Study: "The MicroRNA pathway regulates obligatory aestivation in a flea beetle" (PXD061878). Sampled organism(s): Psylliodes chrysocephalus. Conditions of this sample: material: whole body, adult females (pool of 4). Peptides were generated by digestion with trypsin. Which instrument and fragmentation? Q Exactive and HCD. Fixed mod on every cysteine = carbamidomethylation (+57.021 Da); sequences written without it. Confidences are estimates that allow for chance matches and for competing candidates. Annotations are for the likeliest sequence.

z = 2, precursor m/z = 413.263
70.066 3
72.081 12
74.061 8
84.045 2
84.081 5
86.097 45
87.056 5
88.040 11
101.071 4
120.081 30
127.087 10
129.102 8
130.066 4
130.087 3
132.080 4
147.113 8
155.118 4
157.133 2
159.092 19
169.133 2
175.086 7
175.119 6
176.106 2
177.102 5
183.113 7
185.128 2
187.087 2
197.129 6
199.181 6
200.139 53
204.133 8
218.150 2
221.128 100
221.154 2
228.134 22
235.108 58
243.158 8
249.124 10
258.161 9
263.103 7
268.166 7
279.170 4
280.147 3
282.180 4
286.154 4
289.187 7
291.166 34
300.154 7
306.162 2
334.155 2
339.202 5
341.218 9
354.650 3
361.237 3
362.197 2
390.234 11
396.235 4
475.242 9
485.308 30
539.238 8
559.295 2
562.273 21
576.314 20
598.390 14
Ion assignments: y1 147.113, y2 218.150, y3 289.187, y5 485.308, y5^2 243.158, y6 598.390, b2 228.134, b3 341.218, y1-18 129.102, y1-17 130.087, a1 87.056, a2 200.139, internal-PVA 268.166, internal-PVAA 339.202, P immonium 70.066, V immonium 72.081, K-17 immonium 84.081, L/I immonium 86.097
Match: NLLPVAAK
ID confidence: 0.98
Mods: none | Chemical formula: C38H68N10O10 | Calculated mass: 824.5120 Da | Bonds covered: 5 of 7 | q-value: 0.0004 | Taxon: Psylliodes chrysocephalus | Residues whose order the peaks leave open: N1-L2, P4-V5